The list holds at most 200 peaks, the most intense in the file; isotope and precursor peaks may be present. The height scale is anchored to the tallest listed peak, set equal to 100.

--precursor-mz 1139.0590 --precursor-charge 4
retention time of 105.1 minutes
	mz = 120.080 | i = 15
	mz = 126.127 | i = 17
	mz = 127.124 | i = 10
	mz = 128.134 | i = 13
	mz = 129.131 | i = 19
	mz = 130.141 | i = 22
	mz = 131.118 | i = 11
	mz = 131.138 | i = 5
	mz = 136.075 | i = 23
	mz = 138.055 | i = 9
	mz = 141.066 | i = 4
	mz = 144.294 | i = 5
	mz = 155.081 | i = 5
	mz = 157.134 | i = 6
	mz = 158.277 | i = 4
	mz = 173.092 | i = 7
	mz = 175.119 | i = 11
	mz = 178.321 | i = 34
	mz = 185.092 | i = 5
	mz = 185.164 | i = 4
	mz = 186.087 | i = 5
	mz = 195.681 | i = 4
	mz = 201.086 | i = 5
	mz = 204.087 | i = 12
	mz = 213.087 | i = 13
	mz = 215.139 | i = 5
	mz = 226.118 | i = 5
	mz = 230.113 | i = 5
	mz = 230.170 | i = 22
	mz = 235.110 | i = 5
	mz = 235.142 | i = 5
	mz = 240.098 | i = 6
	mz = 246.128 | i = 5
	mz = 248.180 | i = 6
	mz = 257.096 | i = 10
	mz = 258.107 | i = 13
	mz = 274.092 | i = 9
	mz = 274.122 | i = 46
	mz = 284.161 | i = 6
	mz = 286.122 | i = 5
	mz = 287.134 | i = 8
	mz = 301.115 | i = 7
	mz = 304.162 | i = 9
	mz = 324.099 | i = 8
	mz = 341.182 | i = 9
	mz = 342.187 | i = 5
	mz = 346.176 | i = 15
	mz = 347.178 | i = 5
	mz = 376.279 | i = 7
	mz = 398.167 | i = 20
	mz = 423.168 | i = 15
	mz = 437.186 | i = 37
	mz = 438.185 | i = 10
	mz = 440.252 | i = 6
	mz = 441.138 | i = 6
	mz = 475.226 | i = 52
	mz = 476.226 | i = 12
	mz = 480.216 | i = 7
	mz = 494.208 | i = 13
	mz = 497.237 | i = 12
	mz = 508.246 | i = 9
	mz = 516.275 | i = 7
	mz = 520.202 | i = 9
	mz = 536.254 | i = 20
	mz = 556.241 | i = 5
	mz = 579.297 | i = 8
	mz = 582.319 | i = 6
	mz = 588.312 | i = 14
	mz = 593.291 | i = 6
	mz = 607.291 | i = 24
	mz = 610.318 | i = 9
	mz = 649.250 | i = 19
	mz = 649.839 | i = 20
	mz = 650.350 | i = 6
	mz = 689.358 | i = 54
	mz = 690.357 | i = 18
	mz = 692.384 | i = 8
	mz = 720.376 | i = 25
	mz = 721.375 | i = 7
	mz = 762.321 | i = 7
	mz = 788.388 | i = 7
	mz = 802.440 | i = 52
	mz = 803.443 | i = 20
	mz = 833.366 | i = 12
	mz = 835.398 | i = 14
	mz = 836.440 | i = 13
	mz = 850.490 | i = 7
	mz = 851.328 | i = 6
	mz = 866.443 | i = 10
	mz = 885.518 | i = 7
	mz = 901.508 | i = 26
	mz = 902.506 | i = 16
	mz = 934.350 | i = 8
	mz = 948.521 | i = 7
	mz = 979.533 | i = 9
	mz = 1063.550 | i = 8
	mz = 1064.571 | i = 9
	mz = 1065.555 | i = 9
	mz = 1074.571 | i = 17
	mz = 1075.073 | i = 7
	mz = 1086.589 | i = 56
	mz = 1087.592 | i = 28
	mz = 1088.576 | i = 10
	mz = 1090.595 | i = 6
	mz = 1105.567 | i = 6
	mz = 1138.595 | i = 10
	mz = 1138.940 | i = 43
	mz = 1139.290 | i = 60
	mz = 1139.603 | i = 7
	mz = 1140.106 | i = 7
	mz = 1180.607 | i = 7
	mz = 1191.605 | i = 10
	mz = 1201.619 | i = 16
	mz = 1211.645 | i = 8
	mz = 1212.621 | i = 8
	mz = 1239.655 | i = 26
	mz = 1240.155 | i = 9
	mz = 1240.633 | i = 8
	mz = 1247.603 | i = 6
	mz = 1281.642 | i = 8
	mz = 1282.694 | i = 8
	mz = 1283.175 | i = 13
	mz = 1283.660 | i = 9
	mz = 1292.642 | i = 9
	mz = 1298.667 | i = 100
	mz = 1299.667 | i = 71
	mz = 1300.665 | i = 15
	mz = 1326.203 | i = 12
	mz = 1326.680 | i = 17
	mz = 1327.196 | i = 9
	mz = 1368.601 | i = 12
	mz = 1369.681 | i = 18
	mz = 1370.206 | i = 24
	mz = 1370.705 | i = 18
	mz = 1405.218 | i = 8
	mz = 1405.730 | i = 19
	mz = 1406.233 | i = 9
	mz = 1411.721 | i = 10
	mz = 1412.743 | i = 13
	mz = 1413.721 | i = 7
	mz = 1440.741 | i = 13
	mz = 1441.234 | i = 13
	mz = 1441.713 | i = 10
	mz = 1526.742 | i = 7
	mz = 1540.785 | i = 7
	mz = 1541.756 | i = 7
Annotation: y1 at 175.12, y2 at 304.16, y4 at 475.23, y5 at 588.31, y6 at 689.36, y7 at 802.44, y8 at 901.51, y10 at 1086.59, y11 at 1201.62, y12 at 1298.67, y12(2+) at 649.84, y14 at 1540.79, y17(2+) at 1074.57, y22(2+) at 1326.20, y24(2+) at 1405.22, y25(2+) at 1440.74, b2 at 274.12, b3 at 437.19, b4 at 536.25, b5 at 607.29, b6 at 720.38, b7 at 835.40, y2-17 at 287.13, y12-17 at 1281.64, a2 at 246.13, a5 at 579.30, a6 at 692.38, AT-18 internal at 155.08, AT internal at 173.09, PD-28 internal at 185.09, GQ internal at 186.09, PD internal at 213.09, IT internal at 215.14, AAS internal at 230.11, DGQ internal at 301.12, C(cam)Y internal at 324.10, PDGQ internal at 398.17, C(cam)YV internal at 423.17, C(cam)YVA internal at 494.21, PDGQV internal at 497.24, FENE internal at 520.20, PDGQVI internal at 610.32, imm. F at 120.08, imm. Y at 136.08, tag ion at 230.17, tag reporter at 126.13, tag reporter at 127.12, tag reporter at 128.13, tag reporter at 129.13, tag reporter at 130.14, tag reporter at 131.14, b3+i at 438.19, y4+i at 476.23, y6+i at 690.36, b6+i at 721.38, y7+i at 803.44, y8+i at 902.51, y17(2+)+i at 1075.07, y10+i at 1087.59, y12+i at 1299.67, y12+2i at 1300.67, y24(2+)+i at 1405.73, y24(2+)+2i at 1406.23, y25(2+)+i at 1441.23
Interpretation: LC(cam)YVALDFENEM(ox)ATAASSSSLEK(tmt)SYELPDGQVITIGNER, highly likely
Chemical formula: C193[13C]4H311N48[15N]O70S2
Calculated monoisotopic mass: 4552.1828 Da
Precursor mass error: +5.3 ppm
Intensity explained: 59%
Bond coverage: 21 of 38
Precursor neutral mass: 4552.207 Da

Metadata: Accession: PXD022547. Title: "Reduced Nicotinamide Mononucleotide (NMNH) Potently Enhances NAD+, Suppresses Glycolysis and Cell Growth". In terms of species, the sample is from Homo sapiens. The sample: material: cultured cells. The proteins underwent trypsin digestion. The measurements used Orbitrap Fusion Lumos as the mass spectrometer and HCD for fragmentation.